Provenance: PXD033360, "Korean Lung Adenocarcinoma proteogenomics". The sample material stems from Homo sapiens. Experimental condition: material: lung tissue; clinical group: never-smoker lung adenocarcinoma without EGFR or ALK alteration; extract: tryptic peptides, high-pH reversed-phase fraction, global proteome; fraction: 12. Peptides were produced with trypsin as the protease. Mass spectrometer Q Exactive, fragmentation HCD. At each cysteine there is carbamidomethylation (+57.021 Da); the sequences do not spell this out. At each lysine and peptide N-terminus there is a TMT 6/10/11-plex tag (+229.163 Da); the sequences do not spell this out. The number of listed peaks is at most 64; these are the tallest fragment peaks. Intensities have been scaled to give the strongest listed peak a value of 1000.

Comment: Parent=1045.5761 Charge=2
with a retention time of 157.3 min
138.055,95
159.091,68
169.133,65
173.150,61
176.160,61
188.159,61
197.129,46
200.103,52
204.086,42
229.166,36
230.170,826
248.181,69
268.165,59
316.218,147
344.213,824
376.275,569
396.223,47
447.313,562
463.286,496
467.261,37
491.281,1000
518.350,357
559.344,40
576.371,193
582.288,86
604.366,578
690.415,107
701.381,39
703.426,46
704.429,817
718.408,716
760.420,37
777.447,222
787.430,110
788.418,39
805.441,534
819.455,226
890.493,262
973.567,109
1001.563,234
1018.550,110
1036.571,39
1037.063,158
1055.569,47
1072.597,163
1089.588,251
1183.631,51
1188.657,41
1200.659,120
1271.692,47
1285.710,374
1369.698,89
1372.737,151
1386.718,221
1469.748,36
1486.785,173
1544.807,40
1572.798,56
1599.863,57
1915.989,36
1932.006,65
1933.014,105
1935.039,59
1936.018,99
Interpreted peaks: 376.275 y1 +K | 447.313 y2 +A | 518.350 y3 +A | 704.429 y4 +W | 819.455 y5 +D | 890.493 y6 +A | 1018.550 y7 +Q | 1089.588 y8 +A | 1188.657 y9 +V | 1285.710 y10 +P | 1372.737 y11 +S | 1486.785 y12 +N | 1599.863 y13 +I | 344.213 b1 +N | 491.281 b2 +F | 604.366 b3 +I | 718.408 b4 +N | 805.441 b5 +S | 1001.563 b7 +PV | 1072.597 b8 +A | 1200.659 b9 +Q | 1271.692 b10 +A | 1386.718 b11 +D | 1572.798 b12 +W | 1469.748 y12-NH3 | 701.381 b4-NH3 | 787.430 b5-H2O | 788.418 b5-NH3 | 1055.569 b8-NH3 | 1183.631 b9-NH3 | 1369.698 b11-NH3 | 316.218 a1 | 463.286 a2 | 576.371 a3 | 690.415 a4 | 777.447 a5 | 973.567 a7 | 1544.807 a12 | 1036.571 prec-H2O++ | 1037.063 prec-NH3++ | 169.133 internal PV-CO | 197.129 internal PV | 200.103 internal AQ | 268.165 internal PVA | 396.223 internal PVAQ | 467.261 internal PVAQA | 582.288 internal PVAQAD | 159.091 imm. W | 230.170 cleaved tag
Sequence: NFINSPVAQADWAAK [99%]
Formula: C90[13C]8H150N22[15N]2O26
Share of listed intensity explained: 93%
Bonds covered: 14 of 14
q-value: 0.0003
From protein: Myosin-11 (MYH11, P35749)
Taxon: Homo sapiens
Order not shown by the fragments: none